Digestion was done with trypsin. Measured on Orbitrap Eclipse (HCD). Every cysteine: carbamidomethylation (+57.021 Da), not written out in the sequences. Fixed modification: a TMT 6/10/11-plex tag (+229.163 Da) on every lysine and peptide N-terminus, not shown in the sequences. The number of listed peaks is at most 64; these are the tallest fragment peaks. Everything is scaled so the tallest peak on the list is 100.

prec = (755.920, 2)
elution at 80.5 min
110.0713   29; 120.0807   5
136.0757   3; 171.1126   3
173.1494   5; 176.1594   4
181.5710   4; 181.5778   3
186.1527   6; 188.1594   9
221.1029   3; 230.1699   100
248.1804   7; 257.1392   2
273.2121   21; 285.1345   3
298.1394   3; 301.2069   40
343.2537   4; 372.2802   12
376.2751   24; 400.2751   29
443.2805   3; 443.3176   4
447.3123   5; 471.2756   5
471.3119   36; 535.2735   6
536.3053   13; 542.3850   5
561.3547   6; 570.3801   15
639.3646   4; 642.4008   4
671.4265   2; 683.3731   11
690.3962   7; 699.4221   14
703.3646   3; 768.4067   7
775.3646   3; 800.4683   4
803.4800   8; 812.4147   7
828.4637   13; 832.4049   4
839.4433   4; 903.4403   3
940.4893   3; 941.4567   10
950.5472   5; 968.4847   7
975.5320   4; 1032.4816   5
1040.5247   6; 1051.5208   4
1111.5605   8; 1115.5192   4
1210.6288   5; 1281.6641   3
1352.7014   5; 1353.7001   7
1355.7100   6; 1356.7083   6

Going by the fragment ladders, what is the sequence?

Since the precursor at m/z 755.920 has charge 2+, its neutral mass is 1509.825 Da.

y ladder as read from the C-terminus, with water plus a proton (19.018) as the base:
y1 376.2751: +357.2573 = K(+229.16)
y2 536.3053: +160.0302 = C(+57.02)
y3 683.3731: +147.0678 = F
y4 812.4147: +129.0416 = E
y5 941.4567: +129.0420 = E
y6 1040.5247: +99.0680 = V
y7 1111.5605: +71.0358 = A
y8 1210.6288: +99.0683 = V
The last y ion falls 300.20 short of MH+, which corresponds to A with the terminal +229.16

b ions in order from the N-terminus, measured from a proton (1.007):
b1 301.2069: +300.1996 = A with the terminal +229.16
b2 400.2751: +99.0682 = V
b3 471.3119: +71.0368 = A
b4 570.3801: +99.0682 = V
b5 699.4221: +129.0420 = E
b6 828.4637: +129.0416 = E
b7 975.5320: +147.0683 = F
From the last b ion to the whole peptide (MH+, less water): 517.29 = a gap that may be C(+57.02) + K(+229.16) (this step gives no order)

Peptide match AVAVEEFCK; calc. mass 1509.827 Da.

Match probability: 99%
Explained peaks: {"imm(F)": 120.0807, "int VA": 171.1126, "tag ion": 230.1699, "a1": 273.2121, "b1": 301.2069, "a2": 372.2802, "y1": 376.2751, "b2": 400.2751, "a3": 443.3176, "b3": 471.3119, "y2": 536.3053, "a4": 542.3850, "b4": 570.3801, "a5": 671.4265, "y3": 683.3731, "b5": 699.4221, "a6": 800.4683, "y4": 812.4147, "b6": 828.4637, "y5": 941.4567, "b7": 975.5320, "y6": 1040.5247, "y7": 1111.5605, "y8": 1210.6288}
Likely interfering peptide: GM(ox)TPAEAEM(ox)HFLENAK (3+), giving y2 447.3123, b3 535.2735, y3 561.3547, y4 690.3962, b5 703.3646, y5 803.4800, b6 832.4049, b7 903.4403, y6 950.5472, b8 1032.4816